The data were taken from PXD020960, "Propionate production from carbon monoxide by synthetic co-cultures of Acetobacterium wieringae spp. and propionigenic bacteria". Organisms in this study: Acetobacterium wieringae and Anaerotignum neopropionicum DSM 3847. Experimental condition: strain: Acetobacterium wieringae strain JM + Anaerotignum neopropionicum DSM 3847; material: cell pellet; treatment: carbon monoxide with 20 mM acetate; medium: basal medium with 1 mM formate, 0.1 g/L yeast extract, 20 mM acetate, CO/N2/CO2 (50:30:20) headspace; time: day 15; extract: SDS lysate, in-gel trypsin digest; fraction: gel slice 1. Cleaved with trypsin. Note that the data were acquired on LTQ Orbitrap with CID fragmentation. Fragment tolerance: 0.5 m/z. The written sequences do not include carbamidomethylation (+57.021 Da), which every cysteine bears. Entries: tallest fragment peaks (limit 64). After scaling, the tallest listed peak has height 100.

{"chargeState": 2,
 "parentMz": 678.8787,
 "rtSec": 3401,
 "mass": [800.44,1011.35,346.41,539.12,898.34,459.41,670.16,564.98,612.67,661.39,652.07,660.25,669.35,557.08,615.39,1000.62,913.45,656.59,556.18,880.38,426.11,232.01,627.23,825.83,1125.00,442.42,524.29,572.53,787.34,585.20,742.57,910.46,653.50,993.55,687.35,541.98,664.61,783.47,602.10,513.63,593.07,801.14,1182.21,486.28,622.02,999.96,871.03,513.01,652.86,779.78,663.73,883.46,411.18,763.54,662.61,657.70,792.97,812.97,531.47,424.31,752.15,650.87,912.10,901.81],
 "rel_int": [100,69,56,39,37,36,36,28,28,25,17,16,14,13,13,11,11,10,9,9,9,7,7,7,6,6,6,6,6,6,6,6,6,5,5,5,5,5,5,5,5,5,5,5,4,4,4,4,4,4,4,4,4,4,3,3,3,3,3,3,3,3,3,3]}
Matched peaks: 232.01 y2, 346.41 y3, 426.11 b4-H2O, 459.41 y4, 539.12 b5-H2O, 557.08 b5, 564.98 y10(2+), 652.07 b6-H2O, 669.35 y6-H2O, 687.35 y6, 800.44 y7, 880.38 b8-H2O, 898.34 b8, 913.45 y8, 993.55 b9-H2O, 1000.62 y9, 1011.35 b9
Best match: DIQSILDILNGR
Assignment confidence: 0.99
Could also be: none found
Mods: none
Formula: C58H101N17O20
Share of listed intensity explained: 60%
Bonds covered: 8 of 11
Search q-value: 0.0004